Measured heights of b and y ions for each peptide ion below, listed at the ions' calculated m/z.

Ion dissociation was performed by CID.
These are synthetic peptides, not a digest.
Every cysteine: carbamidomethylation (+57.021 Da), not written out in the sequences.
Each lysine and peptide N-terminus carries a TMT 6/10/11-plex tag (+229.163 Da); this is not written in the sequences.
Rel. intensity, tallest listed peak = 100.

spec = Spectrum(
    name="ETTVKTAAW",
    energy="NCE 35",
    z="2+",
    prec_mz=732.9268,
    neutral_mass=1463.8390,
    peak_mz=[359.213, 460.260, 509.321, 559.845, 561.308, 595.363, 630.882, 660.377, 805.477, 904.545, 1005.593, 1017.634, 1106.641],
    rel=[9, 4, 17, 29, 5, 74, 100, 5, 11, 4, 6, 2, 11],
    assignment=["b1", "b2", "b5(2+)", "b6(2+)", "b3", "b7(2+)", "b8(2+)", "b4", "y5", "y6", "y7", "b5", "y8"]
)

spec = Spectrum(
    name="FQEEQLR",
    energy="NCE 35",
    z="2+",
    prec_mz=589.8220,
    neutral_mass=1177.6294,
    peak_mz=[175.119, 288.203, 377.239, 416.262, 505.297, 545.304, 634.340, 674.347, 763.382, 802.405, 891.441, 1004.525],
    rel=[11, 6, 28, 50, 31, 68, 87, 16, 98, 39, 100, 55],
    assignment=["y1", "y2", "b1", "y3", "b2", "y4", "b3", "y5", "b4", "y6", "b5", "b6"]
)

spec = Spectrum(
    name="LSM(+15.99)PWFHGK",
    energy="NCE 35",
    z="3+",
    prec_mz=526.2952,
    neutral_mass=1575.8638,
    peak_mz=[285.682, 343.254, 359.216, 376.276, 433.297, 500.782, 570.356, 572.794, 574.300, 577.322, 601.305, 674.374, 717.424, 860.454, 1007.522],
    rel=[50, 8, 25, 25, 100, 25, 83, 33, 8, 50, 8, 8, 25, 17, 25],
    assignment=["y3(2+)", "b1", "y4(2+)", "y1", "y2", "y6(2+)", "y3", "b7(2+)", "y7(2+)", "b3", "b8(2+)", "b4", "y4", "b5", "b6"]
)

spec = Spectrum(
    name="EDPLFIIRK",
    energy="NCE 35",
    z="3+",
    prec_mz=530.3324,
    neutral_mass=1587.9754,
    peak_mz=[359.213, 376.276, 474.240, 558.379, 607.361, 615.892, 684.377, 758.545, 831.445, 944.529],
    rel=[2, 5, 38, 100, 3, 8, 4, 2, 3, 1],
    assignment=["b1", "y1", "b2", "y7(2+)", "b8(2+)", "y8(2+)", "b4", "y4", "b5", "b6"]
)

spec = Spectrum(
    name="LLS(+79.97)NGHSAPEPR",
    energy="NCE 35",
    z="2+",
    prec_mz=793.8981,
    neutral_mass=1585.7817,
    peak_mz=[272.172, 328.672, 343.254, 397.201, 401.214, 456.338, 482.733, 498.267, 509.750, 545.268, 566.233, 569.304, 593.795, 622.775, 623.337, 656.336, 658.316, 706.842, 737.380, 850.417, 931.460, 964.460, 1018.492, 1089.529, 1131.458, 1186.582, 1244.542, 1315.625, 1412.677],
    rel=[100, 1, 24, 4, 3, 32, 50, 67, 2, 6, 2, 62, 4, 2, 8, 42, 11, 29, 91, 17, 28, 65, 9, 21, 17, 3, 12, 68, 20],
    assignment=["y2", "y6(2+)", "b1", "y7(2+)", "y3", "b2", "y9(2+)", "y4", "b7(2+)", "b8(2+)", "y10(2+)", "y5", "b9(2+)", "y11(2+)", "b3", "y6", "b10(2+)", "b11(2+)", "b4", "y8", "b6", "y9", "b7", "b8", "y10", "b9", "y11", "b10", "b11"]
)

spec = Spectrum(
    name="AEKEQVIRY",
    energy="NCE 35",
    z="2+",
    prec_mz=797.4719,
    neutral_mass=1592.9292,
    peak_mz=[301.207, 338.182, 339.700, 430.250, 451.266, 458.779, 522.808, 550.335, 572.342, 582.851, 628.884, 647.372, 678.393, 706.935, 787.508, 807.436, 916.550, 1044.609, 1143.677, 1164.694, 1256.761, 1293.736],
    rel=[7, 6, 1, 19, 7, 7, 33, 11, 63, 60, 59, 14, 64, 100, 12, 11, 57, 18, 18, 27, 20, 10],
    assignment=["b1", "y2", "y5(2+)", "b2", "y3", "b4(2+)", "b5(2+)", "y4", "b6(2+)", "y7(2+)", "b7(2+)", "y8(2+)", "y5", "b8(2+)", "b3", "y6", "b4", "b5", "b6", "y7", "b7", "y8"]
)